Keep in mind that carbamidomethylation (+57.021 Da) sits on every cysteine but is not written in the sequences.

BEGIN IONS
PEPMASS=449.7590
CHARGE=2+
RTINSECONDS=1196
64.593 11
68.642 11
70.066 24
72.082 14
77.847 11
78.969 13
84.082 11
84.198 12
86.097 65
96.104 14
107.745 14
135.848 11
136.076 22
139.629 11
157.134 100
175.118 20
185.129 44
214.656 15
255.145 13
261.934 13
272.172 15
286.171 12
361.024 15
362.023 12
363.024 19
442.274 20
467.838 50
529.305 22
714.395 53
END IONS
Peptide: AIANSGLPR
How sure: 0.99
Mods: none
Formula: C38H67N13O12
Theoretical neutral mass: 897.5032 Da
Precursor error: +0.3 ppm
Share of listed intensity explained: 56%
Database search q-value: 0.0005
From protein: D-xylose reductase [NAD(P)H] (ASPBRDRAFT_45858, A0A1L9UCW6)
Organism: Aspergillus brasiliensis
Residues whose order the peaks leave open: A1-I2, A3-N4, G6-L7
Annotation:
  70.07 Imm-P
  86.10 Imm-L/I
  157.13 a2
  175.12 y1
  185.13 b2
  255.15 y2-NH3
  272.17 y2
  442.27 y4
  529.31 y5
  714.40 y7

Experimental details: Sample species: Aspergillus brasiliensis CBS 101740. Sample details: strain: CBS 101740; material: conidia; treatment: untreated control; dose: 0 J/cm2. The protease here was trypsin. Instrument = Q Exactive HF.